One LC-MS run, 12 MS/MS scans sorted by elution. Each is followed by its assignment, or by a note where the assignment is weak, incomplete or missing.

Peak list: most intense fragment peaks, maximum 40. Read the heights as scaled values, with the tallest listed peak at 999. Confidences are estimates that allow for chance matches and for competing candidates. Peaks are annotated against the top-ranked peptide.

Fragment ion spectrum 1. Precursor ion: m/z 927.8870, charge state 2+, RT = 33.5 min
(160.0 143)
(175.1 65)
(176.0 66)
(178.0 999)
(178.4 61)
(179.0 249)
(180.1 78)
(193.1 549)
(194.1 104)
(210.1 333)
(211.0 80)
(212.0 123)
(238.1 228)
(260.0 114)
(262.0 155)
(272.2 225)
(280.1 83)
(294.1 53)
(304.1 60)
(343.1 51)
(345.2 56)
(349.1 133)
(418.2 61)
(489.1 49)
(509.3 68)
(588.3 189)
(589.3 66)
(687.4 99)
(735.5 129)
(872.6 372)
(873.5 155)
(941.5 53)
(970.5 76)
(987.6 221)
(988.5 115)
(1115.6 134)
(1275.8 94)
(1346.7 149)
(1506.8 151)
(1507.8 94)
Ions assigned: no ion series assigned
Candidate: no reliable match

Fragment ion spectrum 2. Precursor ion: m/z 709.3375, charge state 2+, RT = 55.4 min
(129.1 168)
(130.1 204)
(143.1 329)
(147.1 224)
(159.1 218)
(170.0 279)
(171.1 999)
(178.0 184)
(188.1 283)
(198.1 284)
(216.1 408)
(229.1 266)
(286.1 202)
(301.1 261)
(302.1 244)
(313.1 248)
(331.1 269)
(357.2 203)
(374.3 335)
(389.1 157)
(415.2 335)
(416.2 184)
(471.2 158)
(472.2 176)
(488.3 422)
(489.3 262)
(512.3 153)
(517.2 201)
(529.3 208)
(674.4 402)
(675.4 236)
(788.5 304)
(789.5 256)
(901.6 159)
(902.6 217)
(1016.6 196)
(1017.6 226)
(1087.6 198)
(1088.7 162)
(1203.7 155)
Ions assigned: y1 +K at 147.1 | y3 +NL at 374.3 | y4 +N at 488.3 | y5 +W at 674.4 | y6 +N at 788.5 | y7 +L at 901.6 | y8 +D at 1016.6 | y9 +A at 1087.6 | b1 +[Carbamidomethyl]-A at 129.1 | b2 +S at 216.1 | b3 +D at 331.1 | b5 +AD at 517.2 | y1-NH3 at 130.1 | y3-NH3 at 357.2 | y4-NH3 at 471.2 | b2-H2O at 198.1 | b3-H2O at 313.1 | a2 at 188.1 | immonium W at 159.1 | y9 iso1 at 1088.7
Candidate: [Carbamidomethyl]-ASDADLNWNNLK (prob. 0.55); or ASD[Carbamidomethyl]ADLNWNNLK (prob. 0.20)
The fragments leave the site open.

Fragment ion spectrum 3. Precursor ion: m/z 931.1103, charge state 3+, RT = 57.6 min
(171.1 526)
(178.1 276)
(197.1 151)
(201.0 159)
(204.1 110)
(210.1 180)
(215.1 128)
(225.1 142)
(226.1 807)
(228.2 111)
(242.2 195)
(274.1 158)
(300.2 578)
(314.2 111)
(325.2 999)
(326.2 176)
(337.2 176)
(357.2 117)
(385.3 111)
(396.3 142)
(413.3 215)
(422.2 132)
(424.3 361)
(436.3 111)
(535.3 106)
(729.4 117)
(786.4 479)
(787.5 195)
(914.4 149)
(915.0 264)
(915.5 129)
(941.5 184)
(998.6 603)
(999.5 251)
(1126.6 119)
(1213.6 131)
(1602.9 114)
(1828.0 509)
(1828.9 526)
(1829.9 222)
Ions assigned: y3 +C[Carbamidomethyl]SR at 422.2 | y4 +L at 535.3 | y5 +H[Carbamidomethyl] at 729.4 | y6 +G at 786.4 | y8 +PD at 998.6 | y9 +Q at 1126.6 | y10 +S at 1213.6 | y13 +MEE at 1602.9 | y15 +PQ at 1828.0 | y15²⁺ at 914.4 | b2 +VA at 171.1 | b3 +E at 300.2 | b4 +L at 413.3 | b4-NH3 at 396.3 | a4 at 385.3 | y6 iso1 at 787.5 | y8 iso1 at 999.5 | y15 iso1 at 1828.9
Candidate: VAELQPQVVPQMEESQPDGH[Carbamidomethyl]LC[Carbamidomethyl]SR (prob. 0.40)

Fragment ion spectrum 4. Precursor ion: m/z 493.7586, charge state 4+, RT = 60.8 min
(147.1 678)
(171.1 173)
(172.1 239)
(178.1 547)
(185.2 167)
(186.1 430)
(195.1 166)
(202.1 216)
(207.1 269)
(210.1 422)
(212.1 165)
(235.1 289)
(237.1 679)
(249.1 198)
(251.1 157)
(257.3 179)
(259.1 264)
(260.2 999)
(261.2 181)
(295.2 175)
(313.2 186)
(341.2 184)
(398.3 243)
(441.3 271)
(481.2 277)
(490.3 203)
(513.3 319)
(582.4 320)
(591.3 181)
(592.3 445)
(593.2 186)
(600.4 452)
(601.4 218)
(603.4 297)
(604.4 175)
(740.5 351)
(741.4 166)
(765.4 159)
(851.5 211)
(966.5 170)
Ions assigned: y1 +K at 147.1 | y2 +L at 260.2 | y4 +DD at 490.3 | y5 +L at 603.4 | y6 +H at 740.5 | b1 +[Carbamidomethyl]-K at 186.1 | b3 +VL at 398.3 | b4 +D at 513.3 | b5 +S at 600.4 | y7-NH3 at 851.5 | b5-H2O at 582.4 | a2 or b4²⁺ at 257.3 | b5 iso1 at 601.4 | y6 iso1 at 741.4
Candidate: [Carbamidomethyl]-KVLDSFSNGVQHLDDLK (prob. 0.70)

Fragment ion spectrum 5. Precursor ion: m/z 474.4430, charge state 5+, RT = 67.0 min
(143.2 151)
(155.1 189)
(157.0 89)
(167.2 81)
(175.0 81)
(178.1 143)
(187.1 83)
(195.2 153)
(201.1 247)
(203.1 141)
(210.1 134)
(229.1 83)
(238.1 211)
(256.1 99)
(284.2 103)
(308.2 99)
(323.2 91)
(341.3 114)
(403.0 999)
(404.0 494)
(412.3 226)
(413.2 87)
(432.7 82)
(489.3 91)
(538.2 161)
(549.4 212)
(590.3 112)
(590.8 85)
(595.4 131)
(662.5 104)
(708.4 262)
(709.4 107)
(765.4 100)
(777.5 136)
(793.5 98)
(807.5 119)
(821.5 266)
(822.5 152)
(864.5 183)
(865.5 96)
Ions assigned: y2 +H[Carbamidomethyl]K at 341.3 | y3 +A at 412.3 | y4 +H at 549.4 | y5 +L at 662.5 | y6 +D at 777.5 | y7 +S at 864.5 | b7 at 708.4 | b8 +L at 821.5 | b12²⁺ at 595.4 | a2 at 143.2 | y3 iso1 at 413.2 | b7 iso1 at 709.4 | b8 iso1 at 822.5 | y7 iso1 at 865.5
Candidate: AVGHLDDLPGTLSDLSDLHAH[Carbamidomethyl]K (prob. 0.25); or AVGHLDDLPGTLSDLSDLH[Carbamidomethyl]AHK (prob. 0.10)
The fragments leave the site open.

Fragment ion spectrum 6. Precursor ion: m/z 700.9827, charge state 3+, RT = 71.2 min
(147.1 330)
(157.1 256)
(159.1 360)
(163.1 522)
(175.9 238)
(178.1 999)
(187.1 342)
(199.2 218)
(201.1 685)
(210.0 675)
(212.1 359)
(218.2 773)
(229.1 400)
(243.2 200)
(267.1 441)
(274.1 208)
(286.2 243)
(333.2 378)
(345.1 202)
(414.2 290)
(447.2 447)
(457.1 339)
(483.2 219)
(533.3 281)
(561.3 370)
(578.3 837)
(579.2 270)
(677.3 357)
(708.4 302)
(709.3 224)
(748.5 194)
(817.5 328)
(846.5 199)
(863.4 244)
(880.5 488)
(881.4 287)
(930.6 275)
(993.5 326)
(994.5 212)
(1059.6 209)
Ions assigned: y1 +K at 147.1 | y2 +A at 218.2 | y3 +N[Deamidated] at 333.2 | y4 +N at 447.2 | y5 +M at 578.3 | y6 +V at 677.3 | y7 +A at 748.5 | y8 +D at 863.4 | b4 at 561.3 | b5 +F at 708.4 | b7 +GD at 880.5 | b8 +L at 993.5 | y8-NH3 at 846.5 | a2 at 267.1 | a4 at 533.3 | y5 iso1 at 579.2 | b7 iso1 at 881.4 | b8 iso1 at 994.5
Candidate: FFEHFGDLSSADAVMNN[Deamidated]AK (prob. 0.95)
Formula: C93H133N23O31S
Precursor error: +0.2 ppm
Bond coverage: 12 of 18

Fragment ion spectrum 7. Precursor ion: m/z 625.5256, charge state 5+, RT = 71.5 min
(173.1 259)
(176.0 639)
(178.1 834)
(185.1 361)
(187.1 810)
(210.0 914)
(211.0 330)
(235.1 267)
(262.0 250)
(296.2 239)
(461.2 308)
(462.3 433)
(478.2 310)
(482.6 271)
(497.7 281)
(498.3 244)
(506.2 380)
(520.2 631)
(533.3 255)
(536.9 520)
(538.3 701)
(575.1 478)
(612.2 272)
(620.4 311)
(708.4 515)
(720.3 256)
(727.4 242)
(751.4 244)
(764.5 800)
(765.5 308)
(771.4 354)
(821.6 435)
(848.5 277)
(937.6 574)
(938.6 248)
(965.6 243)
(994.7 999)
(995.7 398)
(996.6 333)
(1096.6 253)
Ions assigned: y2 +DK at 262.0 | y4 +SL at 462.3 | y5 +A at 533.3 | y6 +H[Carbamidomethyl] at 727.4 | y9 +PAV at 994.7 | y9²⁺ at 497.7 | y14²⁺ at 771.4 | y25³⁺ at 937.6 | b5 at 538.3 | b7 +LL at 764.5 | b11²⁺ at 575.1 | b3-H2O at 296.2 | b7 iso1 at 765.5 | y9 iso1 at 995.7
Candidate: LLSHSLLVTLAC[Carbamidomethyl]HHPSDFTPAVH[Carbamidomethyl]ASLDK (prob. 0.35)

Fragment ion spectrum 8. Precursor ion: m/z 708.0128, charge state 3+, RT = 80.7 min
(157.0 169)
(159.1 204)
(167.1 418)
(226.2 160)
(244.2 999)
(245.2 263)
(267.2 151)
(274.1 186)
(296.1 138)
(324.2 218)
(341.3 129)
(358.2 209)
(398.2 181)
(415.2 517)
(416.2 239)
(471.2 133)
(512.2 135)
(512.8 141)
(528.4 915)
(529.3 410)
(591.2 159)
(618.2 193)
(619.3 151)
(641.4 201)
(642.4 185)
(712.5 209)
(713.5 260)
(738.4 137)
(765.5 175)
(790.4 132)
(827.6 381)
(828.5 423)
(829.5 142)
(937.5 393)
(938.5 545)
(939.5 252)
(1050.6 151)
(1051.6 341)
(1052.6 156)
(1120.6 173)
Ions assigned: y2 +PK at 244.2 | y3 +N at 358.2 | y4 +G at 415.2 | y5 +L at 528.4 | y6 +I at 641.4 | y7 +A at 712.5 | y8 +D at 827.6 | y17³⁺ at 591.2 | b4 at 618.2 | b5 +F at 765.5 | b7 +GD at 937.5 | b8 +L at 1050.6 | y2-H2O at 226.2 | y3-NH3 at 341.3 | y4-NH3 at 398.2 | a2 at 324.2 | y5 iso1 at 529.3
Candidate: [Carbamidomethyl]-FFEHFGDLSSADAILGNPK (prob. 0.30); or FFEH[Carbamidomethyl]FGDLSSADAILGNPK (prob. 0.30); or FFE[Carbamidomethyl]HFGDLSSADAILGNPK (prob. 0.10)
The fragments leave the site open.

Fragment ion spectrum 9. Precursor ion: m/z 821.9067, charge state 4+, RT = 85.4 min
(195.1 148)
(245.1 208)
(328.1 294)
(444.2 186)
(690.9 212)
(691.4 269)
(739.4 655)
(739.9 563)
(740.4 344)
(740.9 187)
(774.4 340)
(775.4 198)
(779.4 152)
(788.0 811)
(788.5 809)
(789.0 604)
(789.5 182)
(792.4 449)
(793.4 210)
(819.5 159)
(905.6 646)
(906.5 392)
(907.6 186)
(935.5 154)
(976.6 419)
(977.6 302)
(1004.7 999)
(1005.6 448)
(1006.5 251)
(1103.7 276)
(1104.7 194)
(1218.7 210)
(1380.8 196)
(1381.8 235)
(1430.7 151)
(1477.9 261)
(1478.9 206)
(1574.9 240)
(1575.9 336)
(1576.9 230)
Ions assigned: no ion series assigned
Candidate: no confident match

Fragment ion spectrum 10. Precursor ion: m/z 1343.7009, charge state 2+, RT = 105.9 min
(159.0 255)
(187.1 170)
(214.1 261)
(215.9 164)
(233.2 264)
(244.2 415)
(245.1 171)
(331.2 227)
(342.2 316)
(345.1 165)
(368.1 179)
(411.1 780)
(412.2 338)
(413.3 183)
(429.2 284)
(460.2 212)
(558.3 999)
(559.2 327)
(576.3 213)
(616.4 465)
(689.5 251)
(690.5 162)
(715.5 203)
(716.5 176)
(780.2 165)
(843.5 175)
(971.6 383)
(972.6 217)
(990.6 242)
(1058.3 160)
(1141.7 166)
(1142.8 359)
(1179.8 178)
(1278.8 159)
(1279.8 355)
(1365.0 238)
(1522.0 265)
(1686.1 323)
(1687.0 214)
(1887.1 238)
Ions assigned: y3 +VGR at 331.2 | y4 +E at 460.2 | y6 +GV at 616.4 | y7 +V at 715.5 | y8 +Q at 843.5 | y9 +Q at 971.6 | y11 +GI at 1141.7 | y12 +H at 1278.8 | y14 +NE at 1522.0 | b2 +[Carbamyl]-GI at 214.1 | b3 +Q at 342.2 | b4 +S at 429.2 | b5 +F at 576.3 | b6 +L at 689.5 | b11 at 1279.8 | y18-H2O²⁺ at 990.6 | b4-H2O at 411.1 | b5-H2O at 558.3 | y9 iso1 at 972.6
Candidate: [Carbamyl]-GIQSFLLSIYNEHGIQQVGVEVGR (prob. 0.85)
Formula: C119H188N34O37
Precursor error: -0.1 ppm
Bond coverage: 15 of 23

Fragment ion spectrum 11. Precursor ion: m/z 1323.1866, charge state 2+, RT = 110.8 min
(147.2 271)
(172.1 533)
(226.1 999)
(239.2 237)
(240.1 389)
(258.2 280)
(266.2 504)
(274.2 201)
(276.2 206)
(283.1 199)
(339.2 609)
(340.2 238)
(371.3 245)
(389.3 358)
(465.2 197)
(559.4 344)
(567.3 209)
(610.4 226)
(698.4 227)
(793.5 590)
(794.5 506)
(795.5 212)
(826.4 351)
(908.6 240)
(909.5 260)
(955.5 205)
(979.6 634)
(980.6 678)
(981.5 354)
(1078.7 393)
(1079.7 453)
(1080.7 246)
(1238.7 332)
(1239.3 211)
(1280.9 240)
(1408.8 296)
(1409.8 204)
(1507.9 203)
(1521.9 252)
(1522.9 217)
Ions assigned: no ion series assigned
Candidate: unknown

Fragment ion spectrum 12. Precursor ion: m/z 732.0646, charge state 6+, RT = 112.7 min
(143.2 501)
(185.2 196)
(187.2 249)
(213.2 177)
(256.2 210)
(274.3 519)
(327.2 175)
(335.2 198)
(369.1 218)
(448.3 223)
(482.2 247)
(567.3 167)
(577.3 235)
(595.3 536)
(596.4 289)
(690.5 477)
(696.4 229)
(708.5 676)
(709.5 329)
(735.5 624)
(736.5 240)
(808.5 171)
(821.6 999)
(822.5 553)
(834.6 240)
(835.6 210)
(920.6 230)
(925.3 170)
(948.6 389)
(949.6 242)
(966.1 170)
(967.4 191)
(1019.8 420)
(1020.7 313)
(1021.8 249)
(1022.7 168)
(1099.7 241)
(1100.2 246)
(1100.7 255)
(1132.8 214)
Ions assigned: y3 +TSK at 335.2 | y4 +L at 448.3 | y5²⁺ +V at 274.3 | y7 +ST at 735.5 | y8 +V at 834.6 | y9 +N at 948.6 | y10 +A at 1019.8 | y11 +L at 1132.8 | y18²⁺ at 966.1 | y21²⁺ +PAV at 1099.7 | y26³⁺ at 925.3 | b5 at 595.3 | b6 +L at 708.5 | b7 +L at 821.6 | b8 +V at 920.6 | b14²⁺ at 808.5 | b5-H2O at 577.3 | b6-H2O at 690.5 | a1 at 143.2 | a2 at 256.2 | b6 iso1 at 709.5 | y7 iso1 at 736.5 | b7 iso1 at 822.5 | y9 iso1 at 949.6 | y10 iso1 at 1020.7
Candidate: [Carbamidomethyl]-LLSHSLLVTLAC[Carbamidomethyl]HLPNDFTPAVHASLDKFLANVSTVLTSK (prob. 0.30); or LLSH[Carbamidomethyl]SLLVTLAC[Carbamidomethyl]HLPNDFTPAVHASLDKFLANVSTVLTSK (prob. 0.10)
The fragments leave the site open.

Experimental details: For digestion, trypsin was used. The method of fragmentation was HCD. Expect fragment mass errors of up to 0.5 m/z.